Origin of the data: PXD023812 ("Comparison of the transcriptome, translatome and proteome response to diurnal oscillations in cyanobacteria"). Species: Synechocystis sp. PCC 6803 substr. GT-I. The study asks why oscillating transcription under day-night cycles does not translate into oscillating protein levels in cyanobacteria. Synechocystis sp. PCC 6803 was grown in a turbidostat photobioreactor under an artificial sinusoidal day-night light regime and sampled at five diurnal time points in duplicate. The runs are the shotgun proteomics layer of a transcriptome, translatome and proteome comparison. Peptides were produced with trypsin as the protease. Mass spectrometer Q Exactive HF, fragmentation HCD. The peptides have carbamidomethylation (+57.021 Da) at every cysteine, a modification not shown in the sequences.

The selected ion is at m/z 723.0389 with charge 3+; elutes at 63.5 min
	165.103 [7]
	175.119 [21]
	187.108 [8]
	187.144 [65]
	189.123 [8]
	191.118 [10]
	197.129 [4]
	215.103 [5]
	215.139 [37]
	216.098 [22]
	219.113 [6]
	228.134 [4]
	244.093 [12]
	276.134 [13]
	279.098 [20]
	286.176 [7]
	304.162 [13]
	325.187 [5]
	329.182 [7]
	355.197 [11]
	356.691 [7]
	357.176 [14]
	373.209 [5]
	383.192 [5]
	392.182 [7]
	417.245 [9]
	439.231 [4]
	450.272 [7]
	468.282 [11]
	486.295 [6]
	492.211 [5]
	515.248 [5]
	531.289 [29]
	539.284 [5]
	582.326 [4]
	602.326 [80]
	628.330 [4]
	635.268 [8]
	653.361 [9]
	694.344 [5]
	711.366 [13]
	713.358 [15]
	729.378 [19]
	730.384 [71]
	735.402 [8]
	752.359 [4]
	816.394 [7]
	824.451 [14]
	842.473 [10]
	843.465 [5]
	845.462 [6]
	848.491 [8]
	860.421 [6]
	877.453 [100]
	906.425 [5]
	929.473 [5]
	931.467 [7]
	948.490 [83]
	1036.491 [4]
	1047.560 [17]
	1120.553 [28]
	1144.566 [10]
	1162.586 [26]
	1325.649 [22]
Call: TLASINELYDVAFQANLER
Est. probability: 0.99
Other contenders: none in contention
Mods: none
Formula: C96H151N25O32
Theoretical neutral mass: 2166.0957 Da
Bond coverage: 16 of 18
Protein: 3-dehydroquinate synthase (aroB, P73997)
Position in protein: 79-97
Organism: Synechocystis sp.
Precursor neutral mass: 2166.095 Da
Assignments: y7 877.453 | y8 948.490 | y5 602.326 | y6 730.384 | a2 187.144 | b2 215.139 | y4 531.289 | b10 1120.553 | y10 1162.586 | NE-CO internal 216.098 | y11 1325.649 | y1 175.119 | YD internal 279.098 | b7 729.378 | y9 1047.560 | y6-NH3 713.358 | INE internal 357.176 | b8-H2O 824.451 | FQ internal 276.134 | y2 304.162 | b7-H2O 711.366 | NE internal 244.093 | b4-H2O 355.197 | b5-H2O 468.282 | y10-H2O 1144.566 | AF-CO internal 191.118 | y3 417.245 | DV-CO internal 187.108 | b3 286.176 | LYD internal 392.182 | y8-NH3 931.467 | y6-H2O²⁺ 356.691 | AF internal 219.113 | y7-NH3 860.421 | b5 486.295 | DV internal 215.103 | b4 373.209 | IN internal 228.134 | b2-H2O 197.129 | b6-H2O 582.326 | y7²⁺ 439.231